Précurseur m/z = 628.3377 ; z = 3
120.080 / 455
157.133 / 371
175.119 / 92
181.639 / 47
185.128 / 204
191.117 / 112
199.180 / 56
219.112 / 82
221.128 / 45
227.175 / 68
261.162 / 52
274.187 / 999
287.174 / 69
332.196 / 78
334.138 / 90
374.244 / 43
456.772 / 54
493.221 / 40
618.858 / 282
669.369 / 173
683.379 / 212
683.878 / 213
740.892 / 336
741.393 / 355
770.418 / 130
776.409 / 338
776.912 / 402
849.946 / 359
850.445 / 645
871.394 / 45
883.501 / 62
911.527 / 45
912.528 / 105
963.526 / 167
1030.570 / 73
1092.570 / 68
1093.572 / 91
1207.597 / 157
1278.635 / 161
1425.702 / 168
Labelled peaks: F immonium (120.080) | a2 (157.133) | y1 (175.119) | b2 (185.128) | FA-CO internal (191.117) | FA internal (219.112) | LF internal (261.162) | y2 (274.187) | b3 (332.196) | FAD internal (334.138) | y11++ (618.858) | b13++ (683.379) | b13++ 13C (683.878) | y13++ (740.892) | y13++ 13C (741.393) | y14++ (776.409) | y14++ 13C (776.912) | y15++ (849.946) | y15++ 13C (850.445)
Proposed peptide: ALFADEPVVVARPEDVR, probability 90%
Monoisotopic mass: 1881.9949 Da
Backbone bonds with an ion: 7 of 16
Neutral mass: 1881.991 Da

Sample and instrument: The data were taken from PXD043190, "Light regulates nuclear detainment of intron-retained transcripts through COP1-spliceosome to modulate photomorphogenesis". Source species: Arabidopsis thaliana. Sample conditions: genotype: DCS2 overexpression (YFP tag); treatment: immunoprecipitation bait DCS2 (YFP tag). Cleavage enzyme: trypsin. Peptides were fragmented with HCD and the spectra were recorded on Orbitrap Fusion.